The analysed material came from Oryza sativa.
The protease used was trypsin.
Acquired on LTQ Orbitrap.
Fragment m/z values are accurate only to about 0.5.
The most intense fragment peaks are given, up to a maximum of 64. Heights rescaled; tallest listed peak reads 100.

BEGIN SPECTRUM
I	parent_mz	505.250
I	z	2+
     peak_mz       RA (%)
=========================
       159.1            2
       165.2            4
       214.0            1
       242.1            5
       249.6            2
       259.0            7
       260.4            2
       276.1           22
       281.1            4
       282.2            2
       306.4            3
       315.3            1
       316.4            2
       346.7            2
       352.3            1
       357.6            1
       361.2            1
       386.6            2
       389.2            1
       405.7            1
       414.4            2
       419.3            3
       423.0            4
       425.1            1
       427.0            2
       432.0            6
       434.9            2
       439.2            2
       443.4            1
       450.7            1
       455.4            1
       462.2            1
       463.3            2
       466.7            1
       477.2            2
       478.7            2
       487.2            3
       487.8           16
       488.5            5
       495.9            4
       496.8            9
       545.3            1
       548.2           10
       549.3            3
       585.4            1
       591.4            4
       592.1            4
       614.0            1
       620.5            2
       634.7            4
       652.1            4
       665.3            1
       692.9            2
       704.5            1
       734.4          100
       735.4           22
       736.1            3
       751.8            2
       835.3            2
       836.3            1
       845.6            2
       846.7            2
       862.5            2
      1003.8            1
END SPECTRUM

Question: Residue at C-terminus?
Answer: Arginine, R.

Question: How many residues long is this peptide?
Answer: 7 residues long.

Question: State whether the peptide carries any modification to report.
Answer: None to report.

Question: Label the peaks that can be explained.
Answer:
- y2 +MR, 306.4
- y3 +I, 419.3
- y4 +E, 548.2
- y5 +W, 734.4
- y6 +Q, 862.5
- y6++, 432.0
- b2 +FQ, 276.1
- b4 +WE, 591.4
- b2-NH3, 259.0
- imm W, 159.1
- y4 iso1, 549.3
- y5 iso1, 735.4

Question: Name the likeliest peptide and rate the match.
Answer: {"FQWEIMR": "confident"}

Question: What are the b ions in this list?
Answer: b2 and b4.

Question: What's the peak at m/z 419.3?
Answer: That peak, m/z 419.3, is y3: the last 3 residues (IMR), charge 1+.